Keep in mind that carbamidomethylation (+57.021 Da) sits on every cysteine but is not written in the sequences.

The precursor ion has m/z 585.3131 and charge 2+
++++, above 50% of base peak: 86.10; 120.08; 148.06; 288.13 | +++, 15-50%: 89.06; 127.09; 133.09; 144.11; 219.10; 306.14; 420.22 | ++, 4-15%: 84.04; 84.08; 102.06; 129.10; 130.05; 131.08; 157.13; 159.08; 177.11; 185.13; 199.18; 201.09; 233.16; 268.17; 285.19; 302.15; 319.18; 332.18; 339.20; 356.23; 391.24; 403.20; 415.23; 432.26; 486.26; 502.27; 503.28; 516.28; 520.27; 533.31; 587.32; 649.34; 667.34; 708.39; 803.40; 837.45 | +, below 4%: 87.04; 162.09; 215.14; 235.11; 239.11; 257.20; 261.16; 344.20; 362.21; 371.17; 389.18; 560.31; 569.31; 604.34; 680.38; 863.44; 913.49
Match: ASFITFK(carb)LAE (90%)
Mods: carbamylation on K7; Molecular formula: C55H84N12O16; Monoisotopic mass: 1168.6128 Da; Mass error: -1.0 ppm; Matched intensity: 72%; Bond coverage: 7 of 9; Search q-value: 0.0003; Precursor neutral mass: 1168.612 Da
Explained peaks: 120.08 -> immonium F, 86.10 -> immonium L/I, 148.06 -> y1, 288.13 -> b3-H2O, 219.10 -> y2, 420.22 -> internal TFK(carb), 306.14 -> b3, 102.06 -> immonium E, 233.16 -> internal FI-CO, 130.05 -> y1-H2O, 185.13 -> internal LA, 533.31 -> internal ITFK(carb), 319.18 -> internal FK(carb), 159.08 -> b2, 84.04 -> immonium E-H2O, 503.28 -> y4, 131.08 -> a2, 649.34 -> b6-H2O, 332.18 -> y3, 432.26 -> internal FK(carb)L, 201.09 -> y2-H2O, 285.19 -> internal K(carb)L, 157.13 -> internal LA-CO, 502.27 -> b5-H2O, 356.23 -> internal K(carb)LA, 667.34 -> b6, 520.27 -> b5, 344.20 -> internal FIT-H2O, 261.16 -> internal FI, 215.14 -> internal IT, 235.11 -> internal SF, 362.21 -> internal FIT, 257.20 -> internal K(carb)L-CO

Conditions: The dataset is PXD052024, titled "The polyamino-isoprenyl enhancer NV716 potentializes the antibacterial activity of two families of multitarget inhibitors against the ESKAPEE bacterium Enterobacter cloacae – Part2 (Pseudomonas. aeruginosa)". Species sampled: Pseudomonas aeruginosa BWHPSA046. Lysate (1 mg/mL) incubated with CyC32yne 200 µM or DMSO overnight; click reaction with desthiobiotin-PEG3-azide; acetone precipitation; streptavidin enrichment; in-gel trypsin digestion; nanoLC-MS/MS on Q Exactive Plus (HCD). Sample details: strain: PAO1; material: total cell lysate; extract: streptavidin enrichment of desthiobiotin-clicked proteins. Protease: trypsin. Note that the instrument was Q Exactive Plus. Fragment m/z values are singly charged equivalents where a charge could be assigned, and as recorded otherwise.